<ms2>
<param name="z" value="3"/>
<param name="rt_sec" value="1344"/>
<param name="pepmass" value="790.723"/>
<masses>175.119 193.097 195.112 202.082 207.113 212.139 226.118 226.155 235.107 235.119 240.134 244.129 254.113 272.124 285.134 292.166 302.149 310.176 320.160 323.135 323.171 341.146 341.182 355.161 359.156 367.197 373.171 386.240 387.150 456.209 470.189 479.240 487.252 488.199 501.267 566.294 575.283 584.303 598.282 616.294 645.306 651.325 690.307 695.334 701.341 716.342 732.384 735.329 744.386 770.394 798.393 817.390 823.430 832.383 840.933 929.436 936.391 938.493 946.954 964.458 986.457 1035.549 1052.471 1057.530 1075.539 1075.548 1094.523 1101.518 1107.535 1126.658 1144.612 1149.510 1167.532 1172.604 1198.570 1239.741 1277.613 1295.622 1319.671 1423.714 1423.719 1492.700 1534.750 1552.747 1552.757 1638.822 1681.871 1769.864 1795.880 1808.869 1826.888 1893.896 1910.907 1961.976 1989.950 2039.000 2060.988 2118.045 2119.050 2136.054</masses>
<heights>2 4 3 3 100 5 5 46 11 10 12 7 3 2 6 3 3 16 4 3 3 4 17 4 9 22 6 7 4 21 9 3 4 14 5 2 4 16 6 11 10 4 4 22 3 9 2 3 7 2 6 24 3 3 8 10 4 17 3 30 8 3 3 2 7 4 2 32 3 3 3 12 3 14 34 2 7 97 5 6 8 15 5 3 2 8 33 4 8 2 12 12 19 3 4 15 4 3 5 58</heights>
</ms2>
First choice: SFPKDDKEKPPHFTAFMGYK (99%)
Modifications: none; Share of listed intensity explained: 71%; Backbone bonds with an ion: 16 of 19; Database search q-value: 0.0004; Taxon: Plasmodium falciparum; Neutral mass: 2369.147 Da
Ion assignments:
310.176 → y2
367.197 → y3
645.306 → y5
716.342 → y6
817.390 → y7
964.458 → y8
1101.518 → y9
1198.570 → y10
1295.622 → y11
1423.719 → y12
1552.757 → y13
840.933 → y14^2
1795.880 → y15
1910.907 → y16
2039.000 → y17
2136.054 → y18
235.107 → b2
575.283 → b5
690.307 → b6
1075.539 → b9
2060.988 → b18
292.166 → y2-H2O
1277.613 → y11-H2O
1534.750 → y13-H2O
1893.896 → y16-NH3
946.954 → y16-H2O^2
2118.045 → y18-H2O
929.436 → b8-H2O
1057.530 → b9-H2O
207.113 → a2
195.112 → int. PP
226.155 → int. PK
235.119 → int. PH
244.129 → int. KD
285.134 → int. HF
302.149 → int. FTA-H2O
320.160 → int. FTA
341.182 → int. PKD
355.161 → int. DKE-H2O
359.156 → int. KDD
373.171 → int. DKE
386.240 → int. KEK
456.209 → int. PKDD
479.240 → int. PPHF
487.252 → int. KDDK
488.199 → int. DDKE
501.267 → int. DKEK
584.303 → int. PKDDK
651.325 → int. PPHFTA
701.341 → int. PHFTAF
2119.050 → y18-H2O isotope

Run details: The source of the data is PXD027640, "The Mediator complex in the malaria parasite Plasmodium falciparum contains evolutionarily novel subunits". Sample organism: Plasmodium falciparum 3D7. Sample conditions: strain: 3D7; genotype: PfMed31 HA-tagged; treatment: bait: PfMed31-HA. The digestion used trypsin. Acquisition instrument: Q Exactive.